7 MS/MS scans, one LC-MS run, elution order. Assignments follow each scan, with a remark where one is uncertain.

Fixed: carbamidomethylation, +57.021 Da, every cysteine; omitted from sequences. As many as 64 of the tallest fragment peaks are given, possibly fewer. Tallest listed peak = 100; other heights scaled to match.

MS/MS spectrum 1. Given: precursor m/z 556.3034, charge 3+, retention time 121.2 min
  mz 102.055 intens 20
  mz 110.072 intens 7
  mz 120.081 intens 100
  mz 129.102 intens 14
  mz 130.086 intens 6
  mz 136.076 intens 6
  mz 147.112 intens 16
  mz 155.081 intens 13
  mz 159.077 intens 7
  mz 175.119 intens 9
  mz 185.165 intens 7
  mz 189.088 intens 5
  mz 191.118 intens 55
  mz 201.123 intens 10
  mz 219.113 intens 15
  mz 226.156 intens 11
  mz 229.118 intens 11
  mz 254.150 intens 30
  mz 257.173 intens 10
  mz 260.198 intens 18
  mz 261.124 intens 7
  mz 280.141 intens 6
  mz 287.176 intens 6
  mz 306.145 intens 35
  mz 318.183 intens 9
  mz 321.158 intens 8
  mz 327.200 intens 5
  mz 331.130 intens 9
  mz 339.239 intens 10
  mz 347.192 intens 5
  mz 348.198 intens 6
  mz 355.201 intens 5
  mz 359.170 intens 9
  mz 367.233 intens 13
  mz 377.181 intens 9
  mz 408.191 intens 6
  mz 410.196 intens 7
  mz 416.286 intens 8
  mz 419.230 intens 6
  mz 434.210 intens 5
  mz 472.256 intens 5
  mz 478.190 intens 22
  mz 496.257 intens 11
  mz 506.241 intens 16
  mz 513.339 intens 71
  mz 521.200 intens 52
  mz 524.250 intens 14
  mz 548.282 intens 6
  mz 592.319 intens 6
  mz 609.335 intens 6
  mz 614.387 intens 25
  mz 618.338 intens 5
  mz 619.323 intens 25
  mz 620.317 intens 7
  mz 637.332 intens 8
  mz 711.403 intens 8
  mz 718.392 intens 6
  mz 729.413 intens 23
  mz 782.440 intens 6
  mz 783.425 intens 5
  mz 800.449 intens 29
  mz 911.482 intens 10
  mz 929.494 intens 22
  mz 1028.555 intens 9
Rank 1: AFTGFIVEADTPGVIK via the M+2 peak
Reliability: 99%
Other possibilities: nothing close
Peaks accounted for:
102.055 imm E
120.081 imm F
129.102 y1-H2O
130.086 y1-NH3
147.112 y1
155.081 int. PG
159.077 int. TG
191.118 a2
201.123 int. VE-CO
219.113 b2
229.118 int. VE
254.150 int. PGV
257.173 y5²⁺
260.198 y2
306.145 int. FTG
318.183 int. GFI
359.170 b4-H2O
367.233 int. PGVI
377.181 b4
416.286 y4
419.230 int. TGFI
496.257 a5
506.241 b5-H2O
513.339 y5
524.250 b5
609.335 a6
614.387 y6
619.323 b6-H2O
637.332 b6
711.403 y7-H2O
718.392 b7-H2O
729.413 y7
782.440 y8-H2O
783.425 y8-NH3
800.449 y8
911.482 y9-H2O
929.494 y9
1028.555 y10

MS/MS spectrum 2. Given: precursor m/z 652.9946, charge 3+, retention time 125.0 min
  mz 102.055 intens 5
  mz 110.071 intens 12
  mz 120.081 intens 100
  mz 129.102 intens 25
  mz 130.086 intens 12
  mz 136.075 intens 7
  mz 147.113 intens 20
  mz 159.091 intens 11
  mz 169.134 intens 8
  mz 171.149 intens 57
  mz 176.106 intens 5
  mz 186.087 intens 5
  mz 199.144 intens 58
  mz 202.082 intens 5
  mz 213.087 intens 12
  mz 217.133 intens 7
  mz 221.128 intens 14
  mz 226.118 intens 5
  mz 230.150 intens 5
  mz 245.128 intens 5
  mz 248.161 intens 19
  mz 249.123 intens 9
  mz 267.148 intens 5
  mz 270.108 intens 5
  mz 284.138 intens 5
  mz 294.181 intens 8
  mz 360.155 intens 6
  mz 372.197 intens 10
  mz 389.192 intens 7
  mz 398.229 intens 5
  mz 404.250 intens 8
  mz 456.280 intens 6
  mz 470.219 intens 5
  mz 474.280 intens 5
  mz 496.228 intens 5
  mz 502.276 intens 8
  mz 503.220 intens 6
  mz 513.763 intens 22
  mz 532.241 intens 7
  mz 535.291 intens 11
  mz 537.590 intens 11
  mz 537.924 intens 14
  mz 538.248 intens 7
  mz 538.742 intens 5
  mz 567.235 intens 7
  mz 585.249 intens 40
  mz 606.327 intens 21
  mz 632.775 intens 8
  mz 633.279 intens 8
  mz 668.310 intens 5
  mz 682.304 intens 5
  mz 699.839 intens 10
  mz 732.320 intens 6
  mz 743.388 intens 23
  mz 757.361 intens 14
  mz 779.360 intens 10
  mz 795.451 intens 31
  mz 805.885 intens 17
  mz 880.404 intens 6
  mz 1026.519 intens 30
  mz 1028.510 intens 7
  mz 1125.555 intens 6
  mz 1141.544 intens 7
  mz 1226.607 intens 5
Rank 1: VVFPN(+0.98)GSIDPWHAMGVTK via the M+1 peak
Reliability: 90%
Other possibilities: nothing close
Peaks accounted for:
110.071 imm H
120.081 imm F
129.102 y1-H2O
130.086 y1-NH3
147.113 y1
159.091 imm W
171.149 a2
199.144 b2
213.087 int. PN(+0.98)
217.133 int. FP-CO
230.150 y2-H2O
245.128 int. FP
248.161 y2
270.108 int. PN(+0.98)G
284.138 int. PW
360.155 int. FPN(+0.98)
372.197 y7²⁺
404.250 y4
513.763 y9²⁺
535.291 y5
537.590 y15³⁺
537.924 y15³⁺ isotope
585.249 int. PN(+0.98)GSID
606.327 y6
699.839 y13²⁺
743.388 y7
757.361 y14²⁺
805.885 y15²⁺
1026.519 y9
1141.544 y10

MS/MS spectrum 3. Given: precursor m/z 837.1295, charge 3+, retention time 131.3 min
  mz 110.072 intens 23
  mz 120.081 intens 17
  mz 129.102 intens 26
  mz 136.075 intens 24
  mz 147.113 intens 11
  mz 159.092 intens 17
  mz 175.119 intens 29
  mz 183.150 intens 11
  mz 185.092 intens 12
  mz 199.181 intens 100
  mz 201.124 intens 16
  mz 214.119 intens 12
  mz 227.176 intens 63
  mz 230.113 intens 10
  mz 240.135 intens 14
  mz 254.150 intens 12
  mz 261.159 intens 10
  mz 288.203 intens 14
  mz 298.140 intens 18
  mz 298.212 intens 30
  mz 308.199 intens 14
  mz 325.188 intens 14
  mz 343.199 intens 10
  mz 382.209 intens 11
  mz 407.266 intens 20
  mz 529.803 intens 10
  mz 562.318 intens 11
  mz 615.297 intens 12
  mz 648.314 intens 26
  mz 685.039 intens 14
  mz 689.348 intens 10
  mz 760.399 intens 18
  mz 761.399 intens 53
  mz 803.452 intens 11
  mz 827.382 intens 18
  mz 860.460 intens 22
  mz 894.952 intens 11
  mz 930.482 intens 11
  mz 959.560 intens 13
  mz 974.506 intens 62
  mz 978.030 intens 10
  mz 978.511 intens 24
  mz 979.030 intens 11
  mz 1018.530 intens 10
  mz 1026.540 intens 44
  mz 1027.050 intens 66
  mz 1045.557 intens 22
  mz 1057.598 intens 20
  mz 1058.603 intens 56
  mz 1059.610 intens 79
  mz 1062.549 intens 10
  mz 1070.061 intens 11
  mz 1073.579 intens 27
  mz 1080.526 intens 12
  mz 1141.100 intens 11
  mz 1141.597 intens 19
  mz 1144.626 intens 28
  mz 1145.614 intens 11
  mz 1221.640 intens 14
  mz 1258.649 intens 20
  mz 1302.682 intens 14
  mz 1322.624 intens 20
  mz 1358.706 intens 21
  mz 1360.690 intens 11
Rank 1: IIAASPPIVTWHFDGVQLTQSVK via the M+2 peak
Reliability: 99%
Other possibilities: nothing close
Peaks accounted for:
110.072 imm H
120.081 imm F
129.102 y1-H2O
147.113 y1
159.092 imm W
199.181 a2
227.176 b2
230.113 int. AAS
298.212 b3
308.199 int. PPI
325.188 int. QLT-H2O
343.199 int. QLT
407.266 int. PPIV
562.318 y5
803.452 y7
959.560 y9
978.030 y17²⁺
1026.540 y18²⁺
1027.050 y18²⁺ isotope
1070.061 y19²⁺
1141.100 y21²⁺
1141.597 y21²⁺ isotope
1221.640 y11
1358.706 y12

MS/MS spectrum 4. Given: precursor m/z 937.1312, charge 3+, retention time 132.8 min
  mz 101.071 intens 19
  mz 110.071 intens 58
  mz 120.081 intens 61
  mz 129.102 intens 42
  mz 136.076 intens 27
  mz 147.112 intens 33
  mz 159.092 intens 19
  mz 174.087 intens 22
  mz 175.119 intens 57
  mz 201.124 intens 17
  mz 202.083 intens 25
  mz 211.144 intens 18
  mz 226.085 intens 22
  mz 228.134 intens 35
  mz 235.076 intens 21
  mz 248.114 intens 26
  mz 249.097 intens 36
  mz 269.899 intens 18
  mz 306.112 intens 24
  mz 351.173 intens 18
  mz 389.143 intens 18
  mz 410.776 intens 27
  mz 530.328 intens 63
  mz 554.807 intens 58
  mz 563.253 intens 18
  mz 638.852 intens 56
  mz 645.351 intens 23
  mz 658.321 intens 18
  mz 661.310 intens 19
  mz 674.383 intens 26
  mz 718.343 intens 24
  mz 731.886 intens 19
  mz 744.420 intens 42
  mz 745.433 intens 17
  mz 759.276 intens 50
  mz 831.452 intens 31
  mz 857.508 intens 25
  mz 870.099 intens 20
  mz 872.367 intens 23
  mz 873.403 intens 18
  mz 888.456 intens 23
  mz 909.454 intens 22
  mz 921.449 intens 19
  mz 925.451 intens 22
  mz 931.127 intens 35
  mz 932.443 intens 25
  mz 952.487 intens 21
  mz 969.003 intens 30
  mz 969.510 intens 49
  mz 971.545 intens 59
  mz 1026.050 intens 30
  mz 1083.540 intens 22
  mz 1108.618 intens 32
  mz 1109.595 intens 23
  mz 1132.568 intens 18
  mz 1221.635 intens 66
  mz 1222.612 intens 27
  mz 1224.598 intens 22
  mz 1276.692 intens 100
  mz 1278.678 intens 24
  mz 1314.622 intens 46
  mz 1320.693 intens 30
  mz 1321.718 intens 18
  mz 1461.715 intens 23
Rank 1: NSSSDMHIFQSINAPAHNIVDEILR via the M+1 peak
Reliability: 65%
Other possibilities: NSSSDMHIFQSIN(+0.98)APAHNIVDEILR (prob. 25%); NSSSDMHIFQ(+0.98)SINAPAHNIVDEILR (prob. 5%)
The 1 Da shift has two readings: isotope or deamidation.
Peaks accounted for, taking the likeliest candidate:
101.071 imm Q
110.071 imm H
120.081 imm F
174.087 a2
175.119 y1
201.124 int. SI
202.083 b2
228.134 int. IN
530.328 y4
554.807 y9²⁺
638.852 y11²⁺
645.351 y5
674.383 y12²⁺
744.420 y6
759.276 b7
831.452 y15²⁺
857.508 y7
872.367 b8
931.127 parent-NH3³⁺
969.003 y17²⁺
969.510 y17²⁺ isotope
971.545 y8
1108.618 y9
1276.692 y11

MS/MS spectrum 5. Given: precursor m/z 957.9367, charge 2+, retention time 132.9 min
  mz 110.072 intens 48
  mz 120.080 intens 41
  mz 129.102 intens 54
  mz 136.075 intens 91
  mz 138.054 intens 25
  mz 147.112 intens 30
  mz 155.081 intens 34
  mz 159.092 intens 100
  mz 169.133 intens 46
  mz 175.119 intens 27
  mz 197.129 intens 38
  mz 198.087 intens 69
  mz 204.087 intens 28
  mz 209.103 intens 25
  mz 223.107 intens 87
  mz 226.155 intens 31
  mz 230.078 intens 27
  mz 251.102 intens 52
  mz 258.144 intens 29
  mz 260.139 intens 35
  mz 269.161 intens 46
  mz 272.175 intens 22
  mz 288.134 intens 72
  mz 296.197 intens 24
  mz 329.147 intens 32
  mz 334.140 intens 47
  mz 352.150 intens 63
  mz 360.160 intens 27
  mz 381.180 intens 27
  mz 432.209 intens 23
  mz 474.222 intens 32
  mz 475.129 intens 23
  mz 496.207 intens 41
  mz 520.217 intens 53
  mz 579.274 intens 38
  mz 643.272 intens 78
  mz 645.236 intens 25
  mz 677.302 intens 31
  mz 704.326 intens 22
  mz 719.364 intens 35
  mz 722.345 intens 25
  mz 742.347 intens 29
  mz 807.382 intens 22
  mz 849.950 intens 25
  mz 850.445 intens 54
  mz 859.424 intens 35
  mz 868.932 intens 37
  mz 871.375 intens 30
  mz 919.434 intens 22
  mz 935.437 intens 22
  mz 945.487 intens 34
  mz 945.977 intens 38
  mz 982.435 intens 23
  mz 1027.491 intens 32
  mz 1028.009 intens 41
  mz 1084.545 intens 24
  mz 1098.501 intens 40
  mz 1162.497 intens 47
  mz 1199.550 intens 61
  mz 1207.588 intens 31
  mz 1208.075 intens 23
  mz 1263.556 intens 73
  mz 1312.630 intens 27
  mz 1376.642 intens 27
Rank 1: SYTWLTYQEVFDM(+15.99)SK via the M+1 peak
Reliability: 99%
Other possibilities: nothing close
Peaks accounted for:
120.080 imm F
129.102 y1-H2O
136.075 imm Y
147.112 y1
159.092 imm W
223.107 a2
251.102 b2
334.140 b3-H2O
352.150 b3
381.180 y3
432.209 y4-CH4SO
496.207 y4
520.217 b4-H2O
579.274 y5-CH4SO
643.272 y5
742.347 y6
807.382 y7-CH4SO
871.375 y7
1098.501 y9-CH4SO
1162.497 y9
1199.550 y10-CH4SO
1263.556 y10
1376.642 y11

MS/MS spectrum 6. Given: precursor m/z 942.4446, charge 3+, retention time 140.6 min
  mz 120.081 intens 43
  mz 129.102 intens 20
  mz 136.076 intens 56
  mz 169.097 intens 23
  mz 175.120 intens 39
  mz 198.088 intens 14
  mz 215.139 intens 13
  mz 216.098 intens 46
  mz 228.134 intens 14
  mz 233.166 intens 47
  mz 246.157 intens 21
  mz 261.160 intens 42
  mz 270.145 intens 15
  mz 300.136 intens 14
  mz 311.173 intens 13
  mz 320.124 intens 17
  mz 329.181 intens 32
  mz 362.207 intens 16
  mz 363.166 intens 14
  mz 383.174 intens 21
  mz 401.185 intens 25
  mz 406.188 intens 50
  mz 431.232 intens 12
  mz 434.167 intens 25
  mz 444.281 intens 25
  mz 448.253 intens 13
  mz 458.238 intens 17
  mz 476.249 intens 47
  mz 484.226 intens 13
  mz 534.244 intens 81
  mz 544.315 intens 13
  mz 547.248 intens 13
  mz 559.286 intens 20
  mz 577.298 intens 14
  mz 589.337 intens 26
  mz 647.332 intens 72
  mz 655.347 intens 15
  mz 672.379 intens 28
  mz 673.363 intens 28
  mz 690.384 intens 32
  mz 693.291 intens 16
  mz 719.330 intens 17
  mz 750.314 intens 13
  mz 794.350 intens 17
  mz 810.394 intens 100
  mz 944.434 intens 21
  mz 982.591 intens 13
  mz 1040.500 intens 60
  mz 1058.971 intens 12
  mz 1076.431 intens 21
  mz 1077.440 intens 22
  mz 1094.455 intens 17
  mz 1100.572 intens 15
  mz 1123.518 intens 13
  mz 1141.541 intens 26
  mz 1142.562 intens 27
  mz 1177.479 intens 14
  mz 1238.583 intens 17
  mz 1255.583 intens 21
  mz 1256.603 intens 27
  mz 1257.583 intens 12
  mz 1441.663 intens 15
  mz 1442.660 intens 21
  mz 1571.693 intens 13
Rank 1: IFTNITPAMTYEGENTVMYLQCAR via the M+2 peak
Reliability: 99%
Other possibilities: nothing close
Peaks accounted for:
120.081 imm F
136.076 imm Y
169.097 int. PA
175.120 y1
198.088 int. TN-H2O
215.139 int. IT
216.098 int. TN
228.134 int. NI
233.166 a2
246.157 y2
261.160 b2
270.145 int. TPA
300.136 int. PAM
311.173 int. TNI-H2O
329.181 int. TNI
362.207 b3
363.166 int. FTN
401.185 int. TPAM
406.188 y3
448.253 a4
458.238 b4-H2O
476.249 b4
534.244 y4
589.337 b5
647.332 y5
672.379 b6-H2O
673.363 b6-NH3
690.384 b6
693.291 int. PAMTYE
810.394 y6
1040.500 y8
1058.971 y18-NH3²⁺
1141.541 y9
1238.583 y10-NH3
1255.583 y10
1441.663 y12
1442.660 y12 isotope

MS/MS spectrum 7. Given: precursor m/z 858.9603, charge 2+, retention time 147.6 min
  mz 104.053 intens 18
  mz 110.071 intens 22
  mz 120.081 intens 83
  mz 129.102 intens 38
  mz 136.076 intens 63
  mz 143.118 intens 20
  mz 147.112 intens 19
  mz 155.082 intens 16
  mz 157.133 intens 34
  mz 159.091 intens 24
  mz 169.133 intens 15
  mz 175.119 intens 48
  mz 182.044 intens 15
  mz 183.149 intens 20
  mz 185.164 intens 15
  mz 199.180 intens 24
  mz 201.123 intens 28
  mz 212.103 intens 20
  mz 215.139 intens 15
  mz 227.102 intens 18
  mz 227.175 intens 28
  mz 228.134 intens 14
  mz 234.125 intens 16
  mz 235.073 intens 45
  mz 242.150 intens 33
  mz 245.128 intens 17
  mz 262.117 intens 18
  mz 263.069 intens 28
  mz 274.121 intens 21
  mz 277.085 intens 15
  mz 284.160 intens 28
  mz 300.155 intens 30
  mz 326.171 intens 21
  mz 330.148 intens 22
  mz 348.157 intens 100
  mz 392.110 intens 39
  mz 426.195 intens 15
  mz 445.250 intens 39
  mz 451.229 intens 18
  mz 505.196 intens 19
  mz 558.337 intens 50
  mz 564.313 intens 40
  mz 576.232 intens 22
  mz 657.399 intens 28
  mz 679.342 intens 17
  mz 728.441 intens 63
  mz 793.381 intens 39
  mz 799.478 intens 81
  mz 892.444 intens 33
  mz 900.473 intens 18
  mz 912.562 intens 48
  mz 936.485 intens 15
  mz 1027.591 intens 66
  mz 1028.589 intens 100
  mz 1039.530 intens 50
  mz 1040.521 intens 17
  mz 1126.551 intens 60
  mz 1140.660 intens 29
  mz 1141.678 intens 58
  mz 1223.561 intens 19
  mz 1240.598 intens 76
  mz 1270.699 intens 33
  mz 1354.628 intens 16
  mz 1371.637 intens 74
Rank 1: AIEMELDLAAVLGNVR via the M+3 peak
Reliability: 90%
Other possibilities: nothing close
Peaks accounted for:
104.053 imm M
157.133 a2
175.119 y1
242.150 int. AAV
300.155 int. DLA
445.250 y4
558.337 y5
657.399 y6
728.441 y7
799.478 y8
912.562 y9
1027.591 y10
1028.589 y10 isotope
1140.660 y11

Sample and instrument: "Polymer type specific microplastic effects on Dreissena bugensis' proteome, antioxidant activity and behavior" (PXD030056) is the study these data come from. Origin (species): Dreissena rostriformis bugensis. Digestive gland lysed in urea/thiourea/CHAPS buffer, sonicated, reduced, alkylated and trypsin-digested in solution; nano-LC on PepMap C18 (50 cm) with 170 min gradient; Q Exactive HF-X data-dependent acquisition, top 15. Sample details: material: digestive gland. The proteins were cleaved with trypsin. What were the spectra measured on? Q Exactive HF-X.